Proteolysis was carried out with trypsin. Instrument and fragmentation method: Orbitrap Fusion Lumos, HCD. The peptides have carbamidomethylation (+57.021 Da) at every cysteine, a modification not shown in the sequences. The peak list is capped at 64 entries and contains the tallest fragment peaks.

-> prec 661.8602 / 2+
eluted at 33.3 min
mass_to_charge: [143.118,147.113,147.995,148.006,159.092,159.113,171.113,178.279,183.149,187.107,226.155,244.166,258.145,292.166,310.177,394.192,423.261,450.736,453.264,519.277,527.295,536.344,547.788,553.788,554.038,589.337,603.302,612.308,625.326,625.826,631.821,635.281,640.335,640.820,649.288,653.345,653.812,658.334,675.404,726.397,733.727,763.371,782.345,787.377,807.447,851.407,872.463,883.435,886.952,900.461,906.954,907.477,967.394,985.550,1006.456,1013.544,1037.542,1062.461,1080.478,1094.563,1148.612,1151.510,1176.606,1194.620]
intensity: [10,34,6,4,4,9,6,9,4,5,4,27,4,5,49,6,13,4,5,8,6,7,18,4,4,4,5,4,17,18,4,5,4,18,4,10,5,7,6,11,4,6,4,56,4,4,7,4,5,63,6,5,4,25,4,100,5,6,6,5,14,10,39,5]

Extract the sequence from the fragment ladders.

From precursor m/z 661.8602 and charge 2+, the neutral mass comes to 1321.706 Da.

The y series goes from the C-terminus, and its starting value is water plus a proton (19.018):
y1 147.113: +128.095 = K
y2 310.177: +163.064 = Y
y3 423.261: +113.084 = L/I
y4 536.344: +113.083 = L/I
MH+ exceeds the last y ion by 786.37, corresponding to an open gap

From the N-terminus, the b series, with one proton (1.007) as its origin:
b? 527.295: +526.288 = an open gap
b? 658.334: +131.039 = M
b? 787.377: +129.043 = E
b? 900.461: +113.084 = L/I
b? 1013.544: +113.083 = L/I
b? 1176.606: +163.062 = Y
The last b ion falls 128.10 short of MH+ minus water, which corresponds to K

Reading, N- to C-terminus: [gap 526.288]MELLYK (unresolved stretches are given as masses). L is written for L/I.

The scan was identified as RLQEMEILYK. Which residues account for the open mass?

- RLQE: calculated 526.286, observed 526.288
Its calculated mass is 1321.706 Da, and the precursor gives 1321.706.

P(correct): 0.99
Assignments: 147.11 y1, 292.17 y2-H2O, 310.18 y2, 394.19 b6++, 423.26 y3, 450.74 b7++, 527.30 b4, 536.34 y4, 653.35 prec-NH3++, 658.33 b5, 787.38 b6, 872.46 a7, 883.44 b7-NH3, 900.46 b7, 985.55 a8, 1013.54 b8, 1148.61 y9-H2O, 1176.61 b9